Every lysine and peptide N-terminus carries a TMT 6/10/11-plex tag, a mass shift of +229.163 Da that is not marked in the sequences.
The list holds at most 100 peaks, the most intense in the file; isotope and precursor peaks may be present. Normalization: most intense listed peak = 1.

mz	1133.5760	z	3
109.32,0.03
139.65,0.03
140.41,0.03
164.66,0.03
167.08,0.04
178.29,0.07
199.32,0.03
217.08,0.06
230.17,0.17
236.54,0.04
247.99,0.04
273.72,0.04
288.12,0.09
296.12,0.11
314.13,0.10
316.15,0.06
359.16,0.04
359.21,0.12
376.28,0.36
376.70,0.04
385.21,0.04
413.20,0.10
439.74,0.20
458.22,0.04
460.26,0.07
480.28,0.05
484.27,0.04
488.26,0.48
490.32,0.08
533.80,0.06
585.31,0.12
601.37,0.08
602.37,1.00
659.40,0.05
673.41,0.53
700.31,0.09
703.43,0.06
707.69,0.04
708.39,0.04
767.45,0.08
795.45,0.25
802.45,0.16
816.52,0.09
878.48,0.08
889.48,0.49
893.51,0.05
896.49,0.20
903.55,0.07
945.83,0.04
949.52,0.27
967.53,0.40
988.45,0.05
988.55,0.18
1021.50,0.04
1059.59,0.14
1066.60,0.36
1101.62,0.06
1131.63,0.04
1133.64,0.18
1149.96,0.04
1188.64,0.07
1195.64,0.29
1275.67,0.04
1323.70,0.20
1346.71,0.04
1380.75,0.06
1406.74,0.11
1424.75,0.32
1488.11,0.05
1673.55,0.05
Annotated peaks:
- 376.28: y(1)
- 602.37: y(3)
- 673.41: y(4)
- 802.45: y(5)
- 889.48: y(6)
- 988.55: y(7)
- 1059.59: y(8)
- 1188.64: y(9)
- 1275.67: y(10)
- 1346.71: y(11)
- 359.21: b(1)
- 488.26: b(2)
- 585.31: b(3)
- 795.45: b(5)
- 896.49: b(6)
- 967.53: b(7)
- 1066.60: b(8)
- 1195.64: b(9)
- 1323.70: b(10)
- 1424.75: b(11)
- 878.48: b(6)-H2O
- 949.52: b(7)-H2O
- 1406.74: b(11)-H2O
- 460.26: a(2)
- 767.45: a(5)
- 217.08: internal SE
- 288.12: internal SEA
- 296.12: internal PSE-H2O
- 314.13: internal PSE
- 316.15: internal SEV
- 359.16: internal EQT
- 413.20: internal PSEV
- 458.22: internal VEQT
- 480.28: internal PPLTA
- 230.17: tag ion
Proposed peptide: EEPPLTAVEQTPSEVSEASEAVSEAPEK, 99%
Calculated mass: 3397.7030 Da; Mass error: +0.9 ppm; Share of listed intensity explained: 78%; Bonds covered: 20 of 27; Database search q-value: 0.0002; Observed mass: 3397.706 Da

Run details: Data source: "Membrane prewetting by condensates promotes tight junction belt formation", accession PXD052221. The sample under study is from Canis lupus familiaris. The sample: strain: MDCK-II. The proteins had been digested by trypsin. What were the spectra measured on? Orbitrap Fusion Lumos.